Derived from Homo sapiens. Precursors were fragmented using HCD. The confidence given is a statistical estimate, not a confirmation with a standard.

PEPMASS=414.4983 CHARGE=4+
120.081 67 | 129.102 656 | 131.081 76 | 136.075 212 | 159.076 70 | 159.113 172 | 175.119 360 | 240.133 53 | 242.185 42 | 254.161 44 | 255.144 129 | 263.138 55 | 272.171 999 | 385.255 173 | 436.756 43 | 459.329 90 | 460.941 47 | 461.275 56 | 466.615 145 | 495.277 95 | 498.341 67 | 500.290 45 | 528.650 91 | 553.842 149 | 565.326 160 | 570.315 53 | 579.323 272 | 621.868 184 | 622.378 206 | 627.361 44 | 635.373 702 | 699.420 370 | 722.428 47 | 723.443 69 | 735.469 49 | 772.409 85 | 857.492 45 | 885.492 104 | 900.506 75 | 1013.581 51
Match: ASVKYNIRGPALIPR 99%
PTMs: none
Mass error: -2.3 ppm
Matched intensity: 64%
Taxon: Homo sapiens
Stretches of unproven order: N6-R8, P10-A11
Peaks accounted for: 131.081 -> a2, 136.075 -> immonium Y, 159.076 -> b2, 175.119 -> y1, 240.133 -> b3-18, 254.161 -> y2-18, 255.144 -> y2-17, 272.171 -> y2, 385.255 -> y3, 466.615 -> y12^3+, 495.277 -> b9^2+, 498.341 -> y4, 528.650 -> y14^3+, 553.842 -> y10^2+, 570.315 -> b11-18^2+, 579.323 -> b11^2+, 635.373 -> y11^2+, 699.420 -> y12^2+, 723.443 -> y7